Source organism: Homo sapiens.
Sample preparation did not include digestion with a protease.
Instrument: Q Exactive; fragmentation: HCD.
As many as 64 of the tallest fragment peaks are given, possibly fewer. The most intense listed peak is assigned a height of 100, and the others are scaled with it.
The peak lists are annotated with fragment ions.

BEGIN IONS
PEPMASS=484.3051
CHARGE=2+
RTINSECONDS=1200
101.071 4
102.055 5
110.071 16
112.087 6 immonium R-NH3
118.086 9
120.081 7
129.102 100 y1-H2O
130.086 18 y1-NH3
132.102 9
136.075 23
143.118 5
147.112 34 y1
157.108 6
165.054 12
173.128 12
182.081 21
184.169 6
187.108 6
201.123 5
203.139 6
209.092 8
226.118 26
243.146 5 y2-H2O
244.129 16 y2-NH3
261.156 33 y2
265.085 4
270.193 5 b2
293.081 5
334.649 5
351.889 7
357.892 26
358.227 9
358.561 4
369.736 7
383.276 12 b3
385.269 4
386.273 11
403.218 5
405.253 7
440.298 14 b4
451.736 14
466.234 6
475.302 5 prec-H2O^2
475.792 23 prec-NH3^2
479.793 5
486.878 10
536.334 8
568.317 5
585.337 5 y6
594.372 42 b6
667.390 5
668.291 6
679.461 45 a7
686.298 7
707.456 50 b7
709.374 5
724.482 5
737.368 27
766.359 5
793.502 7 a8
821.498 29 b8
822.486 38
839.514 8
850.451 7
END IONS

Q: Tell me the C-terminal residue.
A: K (lysine).

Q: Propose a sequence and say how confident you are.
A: RILGPGLNK [secure, 99%]